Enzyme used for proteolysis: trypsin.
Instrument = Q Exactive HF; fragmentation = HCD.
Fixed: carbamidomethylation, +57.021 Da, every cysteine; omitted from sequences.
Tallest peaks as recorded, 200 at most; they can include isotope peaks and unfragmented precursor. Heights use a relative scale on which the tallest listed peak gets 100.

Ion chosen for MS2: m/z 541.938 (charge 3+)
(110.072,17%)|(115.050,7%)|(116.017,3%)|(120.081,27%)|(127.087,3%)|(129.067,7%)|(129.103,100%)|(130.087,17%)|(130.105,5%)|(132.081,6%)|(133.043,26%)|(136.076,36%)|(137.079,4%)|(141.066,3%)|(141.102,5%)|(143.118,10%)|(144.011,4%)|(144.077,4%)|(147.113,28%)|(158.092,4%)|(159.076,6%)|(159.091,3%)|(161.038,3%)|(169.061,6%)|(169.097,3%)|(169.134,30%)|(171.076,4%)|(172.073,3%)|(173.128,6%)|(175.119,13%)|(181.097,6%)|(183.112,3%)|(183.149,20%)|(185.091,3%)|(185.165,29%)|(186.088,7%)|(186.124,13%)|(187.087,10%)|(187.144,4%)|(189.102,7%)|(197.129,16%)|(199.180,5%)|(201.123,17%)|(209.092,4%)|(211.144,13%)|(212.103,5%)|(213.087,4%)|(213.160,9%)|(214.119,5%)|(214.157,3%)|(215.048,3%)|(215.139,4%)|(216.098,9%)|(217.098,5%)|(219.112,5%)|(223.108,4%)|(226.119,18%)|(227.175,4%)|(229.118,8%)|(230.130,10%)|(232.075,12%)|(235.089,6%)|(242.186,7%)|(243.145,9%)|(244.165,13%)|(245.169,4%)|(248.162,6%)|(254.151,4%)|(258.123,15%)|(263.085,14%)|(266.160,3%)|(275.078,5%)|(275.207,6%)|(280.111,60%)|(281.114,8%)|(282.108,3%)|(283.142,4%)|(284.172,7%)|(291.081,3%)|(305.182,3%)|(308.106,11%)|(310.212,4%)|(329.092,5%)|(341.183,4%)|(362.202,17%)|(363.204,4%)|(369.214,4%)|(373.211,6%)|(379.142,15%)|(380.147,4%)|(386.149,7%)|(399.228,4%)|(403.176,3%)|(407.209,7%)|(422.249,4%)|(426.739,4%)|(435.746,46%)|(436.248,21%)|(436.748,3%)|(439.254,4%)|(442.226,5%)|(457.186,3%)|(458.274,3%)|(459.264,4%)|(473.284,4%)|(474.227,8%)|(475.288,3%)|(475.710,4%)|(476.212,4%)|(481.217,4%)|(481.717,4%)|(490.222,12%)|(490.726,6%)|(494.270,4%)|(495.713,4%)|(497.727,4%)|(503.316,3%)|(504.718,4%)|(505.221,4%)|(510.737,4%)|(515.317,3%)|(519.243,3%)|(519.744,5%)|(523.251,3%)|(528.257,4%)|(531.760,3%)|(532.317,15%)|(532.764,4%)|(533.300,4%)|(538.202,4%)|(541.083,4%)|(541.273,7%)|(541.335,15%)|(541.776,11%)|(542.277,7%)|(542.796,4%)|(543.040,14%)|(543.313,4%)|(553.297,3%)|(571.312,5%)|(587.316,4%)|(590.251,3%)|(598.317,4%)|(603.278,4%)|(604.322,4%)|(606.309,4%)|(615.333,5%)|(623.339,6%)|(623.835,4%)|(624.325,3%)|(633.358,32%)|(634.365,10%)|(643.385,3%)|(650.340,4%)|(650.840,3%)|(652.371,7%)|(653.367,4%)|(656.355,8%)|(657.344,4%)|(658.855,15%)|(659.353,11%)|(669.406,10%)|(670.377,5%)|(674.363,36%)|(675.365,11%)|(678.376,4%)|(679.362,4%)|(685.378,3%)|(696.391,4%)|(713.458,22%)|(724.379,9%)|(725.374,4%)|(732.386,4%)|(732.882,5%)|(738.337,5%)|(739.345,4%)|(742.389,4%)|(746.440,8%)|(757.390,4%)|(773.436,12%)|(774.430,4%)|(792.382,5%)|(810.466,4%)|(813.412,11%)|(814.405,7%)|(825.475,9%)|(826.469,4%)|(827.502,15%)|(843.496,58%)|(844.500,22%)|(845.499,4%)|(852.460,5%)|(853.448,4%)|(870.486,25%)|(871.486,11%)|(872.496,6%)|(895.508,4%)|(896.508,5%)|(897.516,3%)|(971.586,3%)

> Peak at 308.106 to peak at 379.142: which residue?
Measured gap 71.036 versus residue mass 71.037: a match to alanine (A).

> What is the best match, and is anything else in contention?
CFACNKPITGIGGTK 0.99

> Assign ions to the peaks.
[(129.103, "y1-18"), (280.111, "a2"), (843.496, "y9"), (633.358, "y7"), (147.113, "y1"), (120.081, "Imm-F"), (133.043, "a1"), (844.500, "y9 13C"), (362.202, "y4"), (130.087, "y1-17"), (379.142, "b3"), (532.317, "y6"), (658.855, "y13^2"), (659.353, "y13^2 13C"), (308.106, "b2"), (634.365, "y7 13C"), (216.098, "internal GGT"), (825.475, "y9-18"), (281.114, "a2 13C"), (746.440, "y8"), (623.339, "y12^2"), (248.162, "y2"), (732.882, "y14^2 13C"), (130.105, "y1-18 13C"), (422.249, "y9^2"), (369.214, "internal PITG"), (650.340, "y13-17^2"), (623.835, "y12^2 13C"), (732.386, "y14^2"), (845.499, "y9 13C2"), (380.147, "b3 13C"), (363.204, "y4 13C"), (475.288, "y5"), (403.176, "internal CNK"), (305.182, "y3"), (971.586, "y10"), (650.840, "y13-17^2 13C")]